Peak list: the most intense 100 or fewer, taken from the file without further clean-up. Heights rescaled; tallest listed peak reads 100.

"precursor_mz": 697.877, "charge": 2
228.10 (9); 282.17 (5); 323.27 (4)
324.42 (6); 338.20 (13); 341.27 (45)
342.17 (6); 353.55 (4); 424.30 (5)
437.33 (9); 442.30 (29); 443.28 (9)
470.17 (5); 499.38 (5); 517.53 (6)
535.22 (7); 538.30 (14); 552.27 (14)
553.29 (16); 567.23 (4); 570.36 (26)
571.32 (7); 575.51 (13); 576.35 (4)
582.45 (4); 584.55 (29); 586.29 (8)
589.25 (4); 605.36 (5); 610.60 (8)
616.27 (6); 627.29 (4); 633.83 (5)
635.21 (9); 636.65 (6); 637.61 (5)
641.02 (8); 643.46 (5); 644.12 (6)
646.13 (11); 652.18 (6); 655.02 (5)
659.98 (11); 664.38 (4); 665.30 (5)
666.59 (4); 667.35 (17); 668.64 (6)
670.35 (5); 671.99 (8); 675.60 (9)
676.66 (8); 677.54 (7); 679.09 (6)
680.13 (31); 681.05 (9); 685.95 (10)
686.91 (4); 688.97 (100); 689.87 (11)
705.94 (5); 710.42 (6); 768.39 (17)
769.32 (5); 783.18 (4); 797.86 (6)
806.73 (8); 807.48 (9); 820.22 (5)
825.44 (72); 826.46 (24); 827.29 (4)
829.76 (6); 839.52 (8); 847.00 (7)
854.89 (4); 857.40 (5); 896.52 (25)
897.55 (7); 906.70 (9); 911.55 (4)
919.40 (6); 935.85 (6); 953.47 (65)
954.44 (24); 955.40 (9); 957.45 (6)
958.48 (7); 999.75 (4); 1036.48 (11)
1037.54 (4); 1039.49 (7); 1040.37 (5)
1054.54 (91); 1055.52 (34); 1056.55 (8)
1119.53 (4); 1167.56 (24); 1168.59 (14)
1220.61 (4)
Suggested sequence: NLLTGAGTETVYR 99%
Modified residues: none
Molecular formula: C60H99N17O21
Monoisotopic mass: 1393.7201 Da
Intensity explained: 68%
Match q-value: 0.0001
Order not shown by the fragments: N1-L2
Fragment annotation:
ion	m/z
b2	228.10
b3-H2O	323.27
y2	338.20
b3	341.27
b4-H2O	424.30
y3	437.33
b4	442.30
b4 13C	443.28
b5	499.38
y4	538.30
b6-H2O	552.27
b6-NH3	553.29
b6	570.36
b6 13C	571.32
y11-H2O²⁺	575.51
y11²⁺	584.55
b7	627.29
y5	667.35
p-H2O²⁺	688.97
b8-H2O	710.42
y6	768.39
y6 13C	769.32
y7-H2O	807.48
y7	825.44
y7 13C	826.46
b9-H2O	839.52
b9	857.40
y8	896.52
y8 13C	897.55
y9	953.47
y9 13C	954.44
b10	958.48
y10-H2O	1036.48
b11-H2O	1039.49
b11-H2O 13C	1040.37
y10	1054.54
y10 13C	1055.52
y11	1167.56
y11 13C	1168.59
b12	1220.61

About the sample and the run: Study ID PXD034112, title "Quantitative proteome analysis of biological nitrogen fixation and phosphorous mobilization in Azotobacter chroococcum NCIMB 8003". The sample: organism: Azotobacter chroococcum; strain: NCIMB 8003; material: cells. Digestion enzyme: trypsin. Instrument used: Orbitrap Fusion. Fragmentation used: CID. The fragment scans are low resolution (about ±0.5 m/z).